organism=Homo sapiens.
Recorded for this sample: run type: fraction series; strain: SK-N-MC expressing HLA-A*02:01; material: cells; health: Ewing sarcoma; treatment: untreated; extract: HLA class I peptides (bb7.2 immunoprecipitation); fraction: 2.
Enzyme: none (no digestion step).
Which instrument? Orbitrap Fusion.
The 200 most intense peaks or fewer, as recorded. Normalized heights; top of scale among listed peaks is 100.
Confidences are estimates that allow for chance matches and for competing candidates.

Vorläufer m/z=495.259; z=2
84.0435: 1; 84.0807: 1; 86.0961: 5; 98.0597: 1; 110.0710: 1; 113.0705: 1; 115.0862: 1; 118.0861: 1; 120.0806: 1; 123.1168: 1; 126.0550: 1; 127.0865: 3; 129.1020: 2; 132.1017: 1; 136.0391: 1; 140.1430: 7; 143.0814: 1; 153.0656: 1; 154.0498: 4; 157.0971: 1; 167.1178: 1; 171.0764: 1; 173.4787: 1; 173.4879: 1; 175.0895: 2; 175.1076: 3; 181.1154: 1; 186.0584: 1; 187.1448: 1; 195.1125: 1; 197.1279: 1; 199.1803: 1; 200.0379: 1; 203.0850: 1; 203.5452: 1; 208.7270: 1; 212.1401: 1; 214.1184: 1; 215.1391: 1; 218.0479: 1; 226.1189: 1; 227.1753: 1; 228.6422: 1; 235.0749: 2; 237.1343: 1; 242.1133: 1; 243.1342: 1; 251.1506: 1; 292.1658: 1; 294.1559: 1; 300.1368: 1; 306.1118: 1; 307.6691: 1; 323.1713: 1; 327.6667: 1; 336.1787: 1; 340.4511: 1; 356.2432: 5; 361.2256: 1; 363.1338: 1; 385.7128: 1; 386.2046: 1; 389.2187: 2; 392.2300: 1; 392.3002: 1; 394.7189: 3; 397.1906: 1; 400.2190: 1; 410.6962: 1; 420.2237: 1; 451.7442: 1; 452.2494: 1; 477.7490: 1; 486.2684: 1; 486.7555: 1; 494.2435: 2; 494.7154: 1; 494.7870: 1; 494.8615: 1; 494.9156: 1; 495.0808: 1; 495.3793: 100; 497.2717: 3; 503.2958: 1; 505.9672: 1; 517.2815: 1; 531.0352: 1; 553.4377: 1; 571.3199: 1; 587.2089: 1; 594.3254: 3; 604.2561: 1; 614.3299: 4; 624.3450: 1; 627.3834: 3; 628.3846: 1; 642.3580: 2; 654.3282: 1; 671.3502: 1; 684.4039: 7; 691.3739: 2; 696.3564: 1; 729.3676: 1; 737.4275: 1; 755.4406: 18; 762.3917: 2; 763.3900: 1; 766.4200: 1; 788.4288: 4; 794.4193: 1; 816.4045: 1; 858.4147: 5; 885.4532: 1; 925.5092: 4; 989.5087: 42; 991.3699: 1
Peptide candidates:
1. SM(ox)AGPRLEI, 0.99
PTMs: oxidation on M2
Explained intensity: 31%
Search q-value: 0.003
Measured neutral mass: 988.503 Da
Identified fragments: 132.1017 -> y1, 627.3834 -> y5, 684.4039 -> y6, 755.4406 -> y7, 451.7442 -> y8(2+), 235.0749 -> b2, 306.1118 -> b3, 363.1338 -> b4, 729.3676 -> b7, 858.4147 -> b8, 243.1342 -> y2-H2O, 737.4275 -> y7-H2O, 885.4532 -> y8-NH3, 171.0764 -> b2-CH4SO, 242.1133 -> b3-CH4SO, 300.1368 -> b6-NH3(2+), 794.4193 -> b8-CH4SO, 989.5087 -> prec, 226.1189 -> int(AGP), 84.0435 -> immonium E-H2O, 86.0961 -> immonium L/I, 628.3846 -> y5 isotope
Another precursor seems to contribute: AMPPPPPQGV (2+, m/z 495.76): 118.0861 -> y1, 175.1076 -> y2, 203.0850 -> b2, 397.1906 -> b4, 400.2190 -> y4, 494.2435 -> b5, 497.2717 -> y5, 594.3254 -> y6, 691.3739 -> y7, 788.4288 -> y8, 816.4045 -> b8